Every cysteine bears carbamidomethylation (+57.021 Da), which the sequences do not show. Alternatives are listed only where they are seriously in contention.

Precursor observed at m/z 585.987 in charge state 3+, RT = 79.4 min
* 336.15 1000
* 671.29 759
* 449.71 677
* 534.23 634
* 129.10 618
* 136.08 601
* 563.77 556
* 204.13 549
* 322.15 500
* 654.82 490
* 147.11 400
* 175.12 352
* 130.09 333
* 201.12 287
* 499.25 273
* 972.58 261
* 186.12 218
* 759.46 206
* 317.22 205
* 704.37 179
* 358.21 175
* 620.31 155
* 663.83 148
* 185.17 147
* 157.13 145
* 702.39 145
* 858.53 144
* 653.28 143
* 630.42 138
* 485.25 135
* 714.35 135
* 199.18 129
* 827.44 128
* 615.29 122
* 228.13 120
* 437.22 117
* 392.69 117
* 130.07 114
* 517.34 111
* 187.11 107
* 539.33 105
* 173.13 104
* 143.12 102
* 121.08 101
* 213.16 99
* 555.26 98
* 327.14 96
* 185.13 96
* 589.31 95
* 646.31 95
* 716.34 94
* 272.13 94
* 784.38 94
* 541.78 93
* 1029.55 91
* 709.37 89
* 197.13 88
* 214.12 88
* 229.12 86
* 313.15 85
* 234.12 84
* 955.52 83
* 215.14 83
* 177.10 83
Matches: {"RDFN(deam)HINVELSLLGK": "confident"}
Modifications: deamidation on N4
Molecular formula: C78H126N22O24
Theoretical neutral mass: 1754.9315 Da
Matched intensity: 66%
Protein: Large ribosomal subunit protein uL6 (RPL9, P32969)
Position in protein: 36-50
Species: Homo sapiens
What each peak is: 336.15 (b5 2+); 671.29 (b5); 449.71 (b7 2+); 534.23 (b4); 129.10 (y1-H2O); 563.77 (b9 2+); 204.13 (y2); 654.82 (b11-H2O 2+); 147.11 (y1); 130.09 (y1-NH3); 201.12 (LS internal); 499.25 (b8 2+); 972.58 (y9); 186.12 (y2-H2O); 759.46 (y7); 317.22 (y3); 620.31 (b10 2+); 663.83 (b11 2+); 858.53 (y8); 653.28 (b5-H2O); 630.42 (y6); 228.13 (IN internal); 392.69 (b6 2+); 517.34 (y5); 187.11 (y2-NH3); 173.13 (LS-CO internal); 555.26 (b9-NH3 2+); 327.14 (b5-H2O 2+); 272.13 (b2); 784.38 (b6); 214.12 (NV internal); 229.12 (VE internal)

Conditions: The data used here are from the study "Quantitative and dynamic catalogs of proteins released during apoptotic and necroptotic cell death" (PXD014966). Sample origin: Homo sapiens. The study maps proteins released by human myeloid cells undergoing TNF-induced apoptosis or necroptosis using label-free proteomics in time-course experiments. These runs are total proteomes of cells treated with vehicle, a caspase inhibitor, or TNF plus a SMAC mimetic for 1 to 7 hours. Recorded for this sample: time: 7 h; method: label-free. Proteins were cut into peptides with trypsin. The technique used to fragment the peptides was HCD.